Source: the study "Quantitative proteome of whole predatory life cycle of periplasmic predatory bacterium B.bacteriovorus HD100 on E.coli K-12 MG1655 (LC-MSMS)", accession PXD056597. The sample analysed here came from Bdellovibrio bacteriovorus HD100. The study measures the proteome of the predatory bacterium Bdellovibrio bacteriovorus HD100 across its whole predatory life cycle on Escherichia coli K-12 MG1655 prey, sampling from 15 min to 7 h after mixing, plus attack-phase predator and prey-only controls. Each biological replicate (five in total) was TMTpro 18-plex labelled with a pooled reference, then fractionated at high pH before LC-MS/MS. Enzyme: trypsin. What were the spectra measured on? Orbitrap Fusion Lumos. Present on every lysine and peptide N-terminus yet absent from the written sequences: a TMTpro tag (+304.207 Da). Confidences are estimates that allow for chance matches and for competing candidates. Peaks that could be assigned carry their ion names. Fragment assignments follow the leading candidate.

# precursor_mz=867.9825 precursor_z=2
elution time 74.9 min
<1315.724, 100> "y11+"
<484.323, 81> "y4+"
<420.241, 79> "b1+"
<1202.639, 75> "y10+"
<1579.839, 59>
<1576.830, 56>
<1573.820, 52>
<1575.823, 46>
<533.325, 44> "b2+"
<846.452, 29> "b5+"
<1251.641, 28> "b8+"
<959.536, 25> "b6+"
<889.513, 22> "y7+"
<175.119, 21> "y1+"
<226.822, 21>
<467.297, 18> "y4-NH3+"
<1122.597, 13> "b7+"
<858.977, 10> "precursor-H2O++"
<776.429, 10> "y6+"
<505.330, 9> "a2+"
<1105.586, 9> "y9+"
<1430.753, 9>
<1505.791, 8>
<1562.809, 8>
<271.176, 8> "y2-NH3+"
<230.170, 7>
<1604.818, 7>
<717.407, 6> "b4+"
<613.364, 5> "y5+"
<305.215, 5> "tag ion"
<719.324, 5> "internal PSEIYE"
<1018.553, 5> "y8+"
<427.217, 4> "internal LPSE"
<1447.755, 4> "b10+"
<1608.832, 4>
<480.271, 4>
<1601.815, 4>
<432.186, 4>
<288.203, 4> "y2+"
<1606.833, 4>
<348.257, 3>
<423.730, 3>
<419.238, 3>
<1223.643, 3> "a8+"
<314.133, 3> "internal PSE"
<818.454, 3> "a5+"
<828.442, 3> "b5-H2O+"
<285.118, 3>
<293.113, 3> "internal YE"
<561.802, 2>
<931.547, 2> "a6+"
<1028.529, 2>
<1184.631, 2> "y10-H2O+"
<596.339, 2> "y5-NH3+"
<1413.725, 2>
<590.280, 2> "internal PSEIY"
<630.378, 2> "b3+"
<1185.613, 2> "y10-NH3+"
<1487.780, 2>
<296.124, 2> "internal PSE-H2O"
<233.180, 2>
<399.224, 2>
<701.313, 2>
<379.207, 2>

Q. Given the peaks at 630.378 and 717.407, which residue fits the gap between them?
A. Observed 87.029, residue mass 87.032, matched to serine (S).

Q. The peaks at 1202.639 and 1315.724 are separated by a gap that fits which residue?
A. That is a gap of 113.085, so it matches leucine or isoleucine (L/I) (residue mass 113.084).

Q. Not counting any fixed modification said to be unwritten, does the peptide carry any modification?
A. No, there is none to report.

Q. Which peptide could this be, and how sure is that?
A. DLPSEIYEPVIR
Confidence: 99%